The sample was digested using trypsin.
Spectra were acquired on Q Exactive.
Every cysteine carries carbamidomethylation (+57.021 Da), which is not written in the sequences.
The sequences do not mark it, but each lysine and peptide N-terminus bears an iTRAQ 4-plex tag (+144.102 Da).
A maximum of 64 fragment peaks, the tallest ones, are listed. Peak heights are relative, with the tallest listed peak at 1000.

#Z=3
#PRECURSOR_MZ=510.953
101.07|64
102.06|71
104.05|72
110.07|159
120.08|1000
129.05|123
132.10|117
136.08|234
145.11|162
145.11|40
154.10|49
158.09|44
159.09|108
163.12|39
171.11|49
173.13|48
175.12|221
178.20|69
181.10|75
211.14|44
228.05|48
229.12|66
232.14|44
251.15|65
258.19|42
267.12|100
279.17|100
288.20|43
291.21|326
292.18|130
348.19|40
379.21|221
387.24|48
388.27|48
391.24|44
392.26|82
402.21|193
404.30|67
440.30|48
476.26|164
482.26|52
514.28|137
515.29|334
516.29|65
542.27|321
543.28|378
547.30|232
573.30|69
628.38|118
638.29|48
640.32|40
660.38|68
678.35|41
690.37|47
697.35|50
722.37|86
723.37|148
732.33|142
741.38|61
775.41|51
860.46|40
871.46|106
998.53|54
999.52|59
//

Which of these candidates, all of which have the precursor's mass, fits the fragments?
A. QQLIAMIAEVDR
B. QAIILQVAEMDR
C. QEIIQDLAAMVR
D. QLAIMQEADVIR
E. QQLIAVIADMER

Option C: QEIIQDLAAMVR.

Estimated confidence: firm, 99%
Ions assigned: y1 175.12; y4 476.26; y5 547.30; y6 660.38; y7 775.41; b2 402.21; b3 515.29; b4 628.38; b6 871.46; y1-NH3 158.09; y7-H2O^2 379.21; y9-NH3 999.52; immonium Q 101.07; immonium E 102.06; immonium M 104.05; cleaved tag 145.11